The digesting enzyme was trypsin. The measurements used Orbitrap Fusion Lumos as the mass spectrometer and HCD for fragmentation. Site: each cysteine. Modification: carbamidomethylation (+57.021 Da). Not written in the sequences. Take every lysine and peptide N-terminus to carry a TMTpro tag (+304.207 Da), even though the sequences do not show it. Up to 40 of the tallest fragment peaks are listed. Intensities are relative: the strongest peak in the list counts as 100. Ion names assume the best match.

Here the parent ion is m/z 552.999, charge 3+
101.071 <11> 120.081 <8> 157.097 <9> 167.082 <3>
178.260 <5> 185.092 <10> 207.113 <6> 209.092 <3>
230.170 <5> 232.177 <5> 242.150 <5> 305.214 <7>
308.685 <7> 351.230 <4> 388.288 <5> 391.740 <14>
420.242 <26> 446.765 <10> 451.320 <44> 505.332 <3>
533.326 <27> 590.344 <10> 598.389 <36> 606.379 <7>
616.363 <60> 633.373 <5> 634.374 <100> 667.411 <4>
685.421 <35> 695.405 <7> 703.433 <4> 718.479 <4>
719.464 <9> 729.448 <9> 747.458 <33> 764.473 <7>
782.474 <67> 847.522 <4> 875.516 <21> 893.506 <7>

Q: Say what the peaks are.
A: 101.071 = Imm-Q, 120.081 = Imm-F, 157.097 = internal PS-CO, 167.082 = internal PS-H2O, 185.092 = internal PS, 242.150 = internal IQ, 305.214 = whole tag, 391.740 = y4(2+), 420.242 = b1, 446.765 = y5-H2O(2+), 451.320 = y1, 505.332 = a2, 533.326 = b2, 598.389 = y2, 606.379 = a3, 616.363 = b3-H2O, 634.374 = b3, 667.411 = y3-H2O, 685.421 = y3, 719.464 = a4, 729.448 = b4-H2O, 747.458 = b4, 782.474 = y4, 847.522 = a5, 875.516 = b5, 893.506 = y5-NH3

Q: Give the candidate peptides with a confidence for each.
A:
#1 DLTIQPSFK [confident, 99%]

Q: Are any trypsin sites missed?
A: None were missed.

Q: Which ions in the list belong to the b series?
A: b1, b2, b3, b4 and b5.

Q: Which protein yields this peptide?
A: Titin (Ttn, A2ASS6), residues 26096 to 26104.